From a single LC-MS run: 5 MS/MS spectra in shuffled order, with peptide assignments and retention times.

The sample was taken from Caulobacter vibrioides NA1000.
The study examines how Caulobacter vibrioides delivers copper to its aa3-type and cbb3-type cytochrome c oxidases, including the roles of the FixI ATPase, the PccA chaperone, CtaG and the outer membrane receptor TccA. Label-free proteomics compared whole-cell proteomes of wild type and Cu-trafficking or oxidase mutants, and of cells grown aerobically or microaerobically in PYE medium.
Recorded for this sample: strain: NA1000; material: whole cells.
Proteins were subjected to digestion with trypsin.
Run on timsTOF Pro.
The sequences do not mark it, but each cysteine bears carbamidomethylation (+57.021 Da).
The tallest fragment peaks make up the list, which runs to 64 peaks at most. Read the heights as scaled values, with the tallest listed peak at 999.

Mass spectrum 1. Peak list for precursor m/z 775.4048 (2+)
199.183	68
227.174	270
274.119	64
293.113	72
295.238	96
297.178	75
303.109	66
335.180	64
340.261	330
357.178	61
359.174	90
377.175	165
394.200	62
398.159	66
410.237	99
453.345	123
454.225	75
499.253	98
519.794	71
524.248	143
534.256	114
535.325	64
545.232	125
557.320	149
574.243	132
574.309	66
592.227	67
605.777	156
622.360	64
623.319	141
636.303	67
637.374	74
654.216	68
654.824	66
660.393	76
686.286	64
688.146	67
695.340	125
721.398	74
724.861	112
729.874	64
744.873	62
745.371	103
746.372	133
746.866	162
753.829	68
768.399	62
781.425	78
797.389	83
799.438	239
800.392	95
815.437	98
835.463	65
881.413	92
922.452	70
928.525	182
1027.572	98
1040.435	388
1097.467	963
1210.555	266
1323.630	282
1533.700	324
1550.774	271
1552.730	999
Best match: LLLLGCEQVFSDR, probability 99%
Peak identities:
199.183	68	a2
227.174	270	b2
274.119	64	?
293.113	72	?
295.238	96	?
297.178	75	?
303.109	66	?
335.180	64	?
340.261	330	b3
357.178	61	int. EQV
359.174	90	y3-H2O
377.175	165	y3
394.200	62	?
398.159	66	?
410.237	99	?
453.345	123	b4
454.225	75	?
499.253	98	?
519.794	71	?
524.248	143	y4
534.256	114	?
535.325	64	?
545.232	125	?
557.320	149	?
574.243	132	?
574.309	66	?
592.227	67	?
605.777	156	y10++
622.360	64	?
623.319	141	y5
636.303	67	?
637.374	74	?
654.216	68	?
654.824	66	?
660.393	76	?
686.286	64	?
688.146	67	?
695.340	125	?
721.398	74	?
724.861	112	?
729.874	64	?
744.873	62	?
745.371	103	?
746.372	133	?
746.866	162	?
753.829	68	?
768.399	62	?
781.425	78	b7-H2O
797.389	83	?
799.438	239	b7
800.392	95	?
815.437	98	?
835.463	65	?
881.413	92	?
922.452	70	?
928.525	182	?
1027.572	98	?
1040.435	388	y8
1097.467	963	y9
1210.555	266	y10
1323.630	282	y11
1533.700	324	?
1550.774	271	?
1552.730	999	?
RT (min): 41.8

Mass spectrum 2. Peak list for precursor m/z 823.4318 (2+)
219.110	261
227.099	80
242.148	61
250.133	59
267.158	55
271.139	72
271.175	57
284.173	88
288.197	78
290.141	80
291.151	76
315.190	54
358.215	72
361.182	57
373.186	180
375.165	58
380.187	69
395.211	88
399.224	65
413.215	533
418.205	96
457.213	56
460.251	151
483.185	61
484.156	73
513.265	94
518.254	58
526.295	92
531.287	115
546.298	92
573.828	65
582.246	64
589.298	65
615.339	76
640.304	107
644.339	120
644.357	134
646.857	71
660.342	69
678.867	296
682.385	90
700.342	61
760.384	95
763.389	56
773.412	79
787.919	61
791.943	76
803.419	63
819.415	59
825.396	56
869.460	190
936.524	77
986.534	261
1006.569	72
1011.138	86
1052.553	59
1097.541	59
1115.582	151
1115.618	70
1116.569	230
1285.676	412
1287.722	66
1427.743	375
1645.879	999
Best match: AFAAGLETLM[Oxidation]VIEHK, probability 99%
Peak identities:
219.110	261	b2
227.099	80	?
242.148	61	int. AGL
250.133	59	?
267.158	55	?
271.139	72	?
271.175	57	?
284.173	88	y2
288.197	78	?
290.141	80	?
291.151	76	?
315.190	54	?
358.215	72	?
361.182	57	b4
373.186	180	?
375.165	58	?
380.187	69	?
395.211	88	y3-H2O
399.224	65	?
413.215	533	y3
418.205	96	b5
457.213	56	?
460.251	151	?
483.185	61	?
484.156	73	?
513.265	94	?
518.254	58	?
526.295	92	y4
531.287	115	b6
546.298	92	?
573.828	65	?
582.246	64	?
589.298	65	?
615.339	76	?
640.304	107	?
644.339	120	?
644.357	134	?
646.857	71	?
660.342	69	b7
678.867	296	y12++
682.385	90	?
700.342	61	?
760.384	95	?
763.389	56	?
773.412	79	?
787.919	61	y14++
791.943	76	?
803.419	63	?
819.415	59	?
825.396	56	?
869.460	190	?
936.524	77	?
986.534	261	y8
1006.569	72	?
1011.138	86	?
1052.553	59	?
1097.541	59	?
1115.582	151	y9
1115.618	70	?
1116.569	230	?
1285.676	412	y11
1287.722	66	?
1427.743	375	y13
1645.879	999	?
RT (min): 39.2

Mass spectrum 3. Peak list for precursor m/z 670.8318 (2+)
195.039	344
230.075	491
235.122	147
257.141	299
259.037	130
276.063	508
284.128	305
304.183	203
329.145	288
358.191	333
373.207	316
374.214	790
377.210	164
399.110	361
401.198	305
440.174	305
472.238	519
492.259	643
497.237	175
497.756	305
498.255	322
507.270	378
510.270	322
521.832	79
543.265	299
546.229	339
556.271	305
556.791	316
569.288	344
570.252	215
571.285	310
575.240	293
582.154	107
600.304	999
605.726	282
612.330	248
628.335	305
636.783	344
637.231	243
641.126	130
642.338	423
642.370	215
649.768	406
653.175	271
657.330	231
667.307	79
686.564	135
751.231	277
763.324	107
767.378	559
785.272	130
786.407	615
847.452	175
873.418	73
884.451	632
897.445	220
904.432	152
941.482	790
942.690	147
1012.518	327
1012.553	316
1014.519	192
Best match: DNVAGVQFHPEK, probability 99%
Peak identities:
195.039	344	?
230.075	491	b2
235.122	147	?
257.141	299	?
259.037	130	?
276.063	508	?
284.128	305	?
304.183	203	?
329.145	288	b3
358.191	333	?
373.207	316	y3
374.214	790	?
377.210	164	?
399.110	361	?
401.198	305	?
440.174	305	b5-NH3
472.238	519	?
492.259	643	y4-H2O
497.237	175	?
497.756	305	y9-H2O++
498.255	322	y9-NH3++
507.270	378	?
510.270	322	y4
521.832	79	?
543.265	299	?
546.229	339	?
556.271	305	b6
556.791	316	?
569.288	344	?
570.252	215	?
571.285	310	?
575.240	293	?
582.154	107	?
600.304	999	?
605.726	282	?
612.330	248	?
628.335	305	?
636.783	344	?
637.231	243	?
641.126	130	?
642.338	423	?
642.370	215	?
649.768	406	?
653.175	271	?
657.330	231	y5
667.307	79	b7-NH3
686.564	135	?
751.231	277	?
763.324	107	?
767.378	559	y6-H2O
785.272	130	?
786.407	615	?
847.452	175	?
873.418	73	?
884.451	632	?
897.445	220	?
904.432	152	?
941.482	790	y8
942.690	147	?
1012.518	327	y9
1012.553	316	?
1014.519	192	?
RT (min): 24.8

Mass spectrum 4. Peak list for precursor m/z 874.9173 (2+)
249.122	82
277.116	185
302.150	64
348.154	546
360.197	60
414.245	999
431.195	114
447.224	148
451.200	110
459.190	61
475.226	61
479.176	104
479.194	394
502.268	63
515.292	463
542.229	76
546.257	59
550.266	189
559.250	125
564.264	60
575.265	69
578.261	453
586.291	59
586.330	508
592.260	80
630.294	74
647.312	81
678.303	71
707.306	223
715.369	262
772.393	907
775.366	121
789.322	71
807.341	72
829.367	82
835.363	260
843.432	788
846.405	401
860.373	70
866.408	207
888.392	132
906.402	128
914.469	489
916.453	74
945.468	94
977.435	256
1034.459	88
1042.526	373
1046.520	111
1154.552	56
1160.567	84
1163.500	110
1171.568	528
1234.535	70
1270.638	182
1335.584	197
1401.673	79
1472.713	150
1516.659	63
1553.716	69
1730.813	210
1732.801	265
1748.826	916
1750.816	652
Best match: FEAMVEQAAGEATPAAR, probability 99%
Peak identities:
249.122	82	a2
277.116	185	b2
302.150	64	int. AMV
348.154	546	b3
360.197	60	?
414.245	999	y4
431.195	114	int. EAMV
447.224	148	?
451.200	110	a4
459.190	61	?
475.226	61	?
479.176	104	?
479.194	394	b4
502.268	63	?
515.292	463	y5
542.229	76	?
546.257	59	?
550.266	189	a5
559.250	125	?
564.264	60	?
575.265	69	?
578.261	453	b5
586.291	59	y12++
586.330	508	y6
592.260	80	?
630.294	74	?
647.312	81	?
678.303	71	?
707.306	223	b6
715.369	262	y7
772.393	907	y8
775.366	121	?
789.322	71	?
807.341	72	?
829.367	82	?
835.363	260	b7
843.432	788	y9
846.405	401	?
860.373	70	?
866.408	207	parent-NH3++
888.392	132	b8-H2O
906.402	128	b8
914.469	489	y10
916.453	74	?
945.468	94	?
977.435	256	b9
1034.459	88	b10
1042.526	373	y11
1046.520	111	?
1154.552	56	y12-NH3
1160.567	84	?
1163.500	110	b11
1171.568	528	y12
1234.535	70	b12
1270.638	182	y13
1335.584	197	b13
1401.673	79	y14
1472.713	150	y15
1516.659	63	?
1553.716	69	?
1730.813	210	?
1732.801	265	?
1748.826	916	parent
1750.816	652	?
RT (min): 31.8

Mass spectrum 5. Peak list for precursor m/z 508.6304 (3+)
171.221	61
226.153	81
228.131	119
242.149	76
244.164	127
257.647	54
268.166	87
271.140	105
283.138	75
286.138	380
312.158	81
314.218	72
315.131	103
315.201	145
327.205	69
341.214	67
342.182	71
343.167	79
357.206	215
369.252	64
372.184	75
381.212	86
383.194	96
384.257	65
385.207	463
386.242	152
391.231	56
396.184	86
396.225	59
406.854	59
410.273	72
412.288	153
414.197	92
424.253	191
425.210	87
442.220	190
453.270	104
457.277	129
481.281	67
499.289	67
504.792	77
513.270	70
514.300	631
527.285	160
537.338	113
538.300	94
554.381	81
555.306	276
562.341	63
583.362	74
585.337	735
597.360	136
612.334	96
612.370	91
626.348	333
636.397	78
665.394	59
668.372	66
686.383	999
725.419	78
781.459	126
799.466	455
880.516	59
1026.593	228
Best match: ADVVIGAVLTAGAAAPK, probability 99%
Peak identities:
171.221	61	?
226.153	81	y2-H2O
228.131	119	?
242.149	76	int. IGA
244.164	127	y2
257.647	54	?
268.166	87	?
271.140	105	int. AGAA
283.138	75	?
286.138	380	b3
312.158	81	?
314.218	72	?
315.131	103	?
315.201	145	y3
327.205	69	?
341.214	67	?
342.182	71	?
343.167	79	?
357.206	215	?
369.252	64	int. VVIG
372.184	75	?
381.212	86	?
383.194	96	?
384.257	65	?
385.207	463	b4
386.242	152	y4
391.231	56	y9-H2O++
396.184	86	?
396.225	59	?
406.854	59	?
410.273	72	?
412.288	153	?
414.197	92	?
424.253	191	?
425.210	87	?
442.220	190	?
453.270	104	?
457.277	129	y5
481.281	67	?
499.289	67	?
504.792	77	y12-H2O++
513.270	70	?
514.300	631	y6
527.285	160	?
537.338	113	?
538.300	94	?
554.381	81	?
555.306	276	b6
562.341	63	?
583.362	74	?
585.337	735	y7
597.360	136	?
612.334	96	?
612.370	91	?
626.348	333	b7
636.397	78	?
665.394	59	?
668.372	66	y8-H2O
686.383	999	y8
725.419	78	b8
781.459	126	y9-H2O
799.466	455	y9
880.516	59	y10-H2O
1026.593	228	y12
RT (min): 40.0